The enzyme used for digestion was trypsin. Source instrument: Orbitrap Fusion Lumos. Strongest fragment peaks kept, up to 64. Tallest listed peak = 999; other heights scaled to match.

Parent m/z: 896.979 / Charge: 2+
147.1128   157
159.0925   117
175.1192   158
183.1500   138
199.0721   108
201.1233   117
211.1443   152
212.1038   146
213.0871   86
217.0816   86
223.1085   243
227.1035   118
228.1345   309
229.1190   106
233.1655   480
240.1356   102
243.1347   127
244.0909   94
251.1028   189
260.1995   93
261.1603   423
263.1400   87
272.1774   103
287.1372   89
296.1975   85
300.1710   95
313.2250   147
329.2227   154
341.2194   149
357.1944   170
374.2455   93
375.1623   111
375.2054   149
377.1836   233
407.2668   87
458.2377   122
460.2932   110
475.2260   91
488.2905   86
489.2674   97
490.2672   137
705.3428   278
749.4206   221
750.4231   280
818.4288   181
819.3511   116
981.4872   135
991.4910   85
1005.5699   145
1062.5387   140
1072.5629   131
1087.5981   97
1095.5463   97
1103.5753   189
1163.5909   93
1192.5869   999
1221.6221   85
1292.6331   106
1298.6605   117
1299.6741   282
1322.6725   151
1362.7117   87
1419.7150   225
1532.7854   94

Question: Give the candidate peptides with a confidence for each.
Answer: IFIGGLPNYLSEDQVK
Est. probability: 0.99
Other candidates: none

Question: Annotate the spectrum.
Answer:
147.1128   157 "y1"
159.0925   117 "unknown"
175.1192   158 "unknown"
183.1500   138 "unknown"
199.0721   108 "unknown"
201.1233   117 "unknown"
211.1443   152 "unknown"
212.1038   146 "unknown"
213.0871   86 "unknown"
217.0816   86 "unknown"
223.1085   243 "unknown"
227.1035   118 "unknown"
228.1345   309 "internal IGG"
229.1190   106 "unknown"
233.1655   480 "a2"
240.1356   102 "unknown"
243.1347   127 "unknown"
244.0909   94 "unknown"
251.1028   189 "unknown"
260.1995   93 "unknown"
261.1603   423 "b2"
263.1400   87 "unknown"
272.1774   103 "unknown"
287.1372   89 "unknown"
296.1975   85 "unknown"
300.1710   95 "unknown"
313.2250   147 "unknown"
329.2227   154 "unknown"
341.2194   149 "internal IGGL"
357.1944   170 "unknown"
374.2455   93 "b3"
375.1623   111 "unknown"
375.2054   149 "internal FIGG"
377.1836   233 "unknown"
407.2668   87 "unknown"
458.2377   122 "unknown"
460.2932   110 "a5"
475.2260   91 "unknown"
488.2905   86 "b5"
489.2674   97 "y4"
490.2672   137 "unknown"
705.3428   278 "y6"
749.4206   221 "unknown"
750.4231   280 "unknown"
818.4288   181 "y7"
819.3511   116 "unknown"
981.4872   135 "y8"
991.4910   85 "unknown"
1005.5699   145 "unknown"
1062.5387   140 "unknown"
1072.5629   131 "unknown"
1087.5981   97 "unknown"
1095.5463   97 "y9"
1103.5753   189 "unknown"
1163.5909   93 "unknown"
1192.5869   999 "y10"
1221.6221   85 "unknown"
1292.6331   106 "unknown"
1298.6605   117 "unknown"
1299.6741   282 "unknown"
1322.6725   151 "unknown"
1362.7117   87 "y12"
1419.7150   225 "b13"
1532.7854   94 "y14"